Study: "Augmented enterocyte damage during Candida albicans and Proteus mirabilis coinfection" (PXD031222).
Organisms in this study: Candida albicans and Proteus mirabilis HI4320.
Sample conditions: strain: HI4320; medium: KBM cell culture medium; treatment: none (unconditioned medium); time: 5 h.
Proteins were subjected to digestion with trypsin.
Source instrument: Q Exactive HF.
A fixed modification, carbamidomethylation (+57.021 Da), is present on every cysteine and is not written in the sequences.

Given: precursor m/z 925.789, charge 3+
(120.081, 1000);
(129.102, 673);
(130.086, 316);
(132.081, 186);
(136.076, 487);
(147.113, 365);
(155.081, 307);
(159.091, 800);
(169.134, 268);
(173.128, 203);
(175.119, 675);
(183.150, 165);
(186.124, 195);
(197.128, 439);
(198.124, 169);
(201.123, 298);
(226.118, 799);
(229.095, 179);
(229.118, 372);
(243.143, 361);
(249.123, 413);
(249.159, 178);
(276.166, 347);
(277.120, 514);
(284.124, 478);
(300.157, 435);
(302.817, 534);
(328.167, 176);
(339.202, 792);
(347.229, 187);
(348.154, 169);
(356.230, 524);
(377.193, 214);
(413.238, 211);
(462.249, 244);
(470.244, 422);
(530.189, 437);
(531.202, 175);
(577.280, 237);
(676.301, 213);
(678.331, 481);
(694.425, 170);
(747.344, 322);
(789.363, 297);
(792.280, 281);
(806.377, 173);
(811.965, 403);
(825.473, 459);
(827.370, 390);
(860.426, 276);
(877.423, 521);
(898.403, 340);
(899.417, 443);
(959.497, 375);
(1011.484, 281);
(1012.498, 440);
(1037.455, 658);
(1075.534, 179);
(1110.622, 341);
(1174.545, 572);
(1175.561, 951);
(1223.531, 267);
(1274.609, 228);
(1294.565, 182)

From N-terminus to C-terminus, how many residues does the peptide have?
A total of 24 residues.

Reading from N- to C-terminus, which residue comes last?
Residue: lysine (K).

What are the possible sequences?
NKIPQLMPVMSLEAWCAQTDDSLK, 99%

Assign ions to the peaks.
147.113 is y1, 347.229 is y3, 462.249 is y4, 577.280 is y5, 678.331 is y6, 806.377 is y7, 877.423 is y8, 1037.455 is y9, 1223.531 is y10, 1294.565 is y11, 243.143 is b2, 356.230 is b3, 694.425 is b6, 825.473 is b7, 413.238 is b7^2, 129.102 is y1-H2O, 130.086 is y1-NH3, 789.363 is y7-NH3, 226.118 is b2-NH3, 339.202 is b3-NH3, 328.167 is MPV internal, 470.244 is PQLM internal, 159.091 is Imm-W
Probable co-eluting peptide: FEANNVYLAAMYGETR (2+), giving 175.119 is y1, 276.166 is y2, 277.120 is b2, 348.154 is b3, 827.370 is y7, 898.403 is y8, 1011.484 is y9